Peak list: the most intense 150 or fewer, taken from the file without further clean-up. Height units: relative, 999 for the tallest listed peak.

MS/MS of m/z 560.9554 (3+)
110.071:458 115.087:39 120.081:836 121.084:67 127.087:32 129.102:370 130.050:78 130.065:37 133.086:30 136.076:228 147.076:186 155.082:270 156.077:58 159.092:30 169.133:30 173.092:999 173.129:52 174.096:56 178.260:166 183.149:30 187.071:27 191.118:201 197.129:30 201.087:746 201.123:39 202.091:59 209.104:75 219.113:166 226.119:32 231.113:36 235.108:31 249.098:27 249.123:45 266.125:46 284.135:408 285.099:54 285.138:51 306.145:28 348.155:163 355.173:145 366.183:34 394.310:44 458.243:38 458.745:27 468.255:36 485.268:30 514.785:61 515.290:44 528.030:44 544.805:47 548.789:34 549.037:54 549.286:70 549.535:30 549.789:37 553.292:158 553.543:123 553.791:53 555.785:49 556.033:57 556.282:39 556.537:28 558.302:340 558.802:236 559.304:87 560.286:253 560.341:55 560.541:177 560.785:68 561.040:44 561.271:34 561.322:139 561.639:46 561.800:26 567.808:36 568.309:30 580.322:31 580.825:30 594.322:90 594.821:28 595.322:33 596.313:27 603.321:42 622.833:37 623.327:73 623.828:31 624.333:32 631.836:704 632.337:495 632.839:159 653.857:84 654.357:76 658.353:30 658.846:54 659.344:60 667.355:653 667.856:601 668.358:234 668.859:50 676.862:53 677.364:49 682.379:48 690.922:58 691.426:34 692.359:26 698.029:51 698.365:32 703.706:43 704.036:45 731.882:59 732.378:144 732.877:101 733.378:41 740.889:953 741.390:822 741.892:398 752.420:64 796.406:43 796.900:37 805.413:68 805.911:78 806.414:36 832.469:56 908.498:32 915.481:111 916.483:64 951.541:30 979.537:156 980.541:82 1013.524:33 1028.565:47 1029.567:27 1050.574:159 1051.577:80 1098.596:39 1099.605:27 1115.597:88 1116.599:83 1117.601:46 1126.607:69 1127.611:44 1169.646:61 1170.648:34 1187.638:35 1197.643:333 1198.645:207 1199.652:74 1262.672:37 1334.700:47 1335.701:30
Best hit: AEFAFSLYRQLAHQ
Estimated confidence: 99%
Next best: none found
Modifications: none; Theoretical neutral mass: 1679.8420 Da; Share of listed intensity explained: 69%; Source protein: Alpha-1-antitrypsin (SERPINA1, P01009); Protein positions: 55-68; Taxon: Homo sapiens; Residues whose order the peaks leave open: none
Peak labels:
  147.076 y1 +Q
  284.135 y2 +H
  355.173 y3 +A
  468.255 y4 +L
  596.313 y5 +Q
  752.420 y6 +R
  915.481 y7 +Y
  458.243 y7(2+)
  1028.565 y8 +L
  514.785 y8(2+)
  1115.597 y9 +S
  558.302 y9(2+)
  1262.672 y10 +F
  631.836 y10(2+)
  667.355 y11(2+) +A
  740.889 y12(2+) +F
  805.413 y13(2+) +E
  201.087 b2 +AE
  348.155 b3 +F
  130.050 y1-NH3
  266.125 y2-H2O
  226.119 y4-NH3(2+)
  622.833 y10-H2O(2+)
  623.327 y10-NH3(2+)
  658.353 y11-H2O(2+)
  658.846 y11-NH3(2+)
  731.882 y12-H2O(2+)
  732.378 y12-NH3(2+)
  796.406 y13-H2O(2+)
  173.092 a2
  173.129 internal SL-CO
  191.118 internal FA-CO
  201.123 internal SL
  209.104 internal AH
  219.113 internal FA
  235.108 internal FS
  306.145 internal AFS
  366.183 internal FAF
  110.071 imm H
  120.081 imm F
  136.076 imm Y
  121.084 imm F 13C
  174.096 a2 13C
  202.091 b2 13C
  285.138 y2 13C
  458.745 y7(2+) 13C
  515.290 y8(2+) 13C
  558.802 y9(2+) 13C
  559.304 y9(2+) 13C2
  623.828 y10-NH3(2+) 13C
  624.333 y10-NH3(2+) 13C2
  632.337 y10(2+) 13C
  632.839 y10(2+) 13C2
  659.344 y11-NH3(2+) 13C
  667.856 y11(2+) 13C
  668.358 y11(2+) 13C2
  668.859 y11(2+) 13C3
  732.877 y12-NH3(2+) 13C
  733.378 y12-NH3(2+) 13C2
  741.390 y12(2+) 13C
  741.892 y12(2+) 13C2
  805.911 y13(2+) 13C
  806.414 y13(2+) 13C2
  916.483 y7 13C
  1029.567 y8 13C
  1116.599 y9 13C
  1117.601 y9 13C2

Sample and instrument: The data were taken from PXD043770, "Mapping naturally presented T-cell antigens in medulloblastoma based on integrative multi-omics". The sample derives from Homo sapiens. The sample: material: brain tumor tissue; clinical group: medulloblastoma; extract: HLA class II immunoprecipitation (Tü39 and L243). Prep note: protease digestion skipped. Acquired on Orbitrap Fusion Lumos with HCD.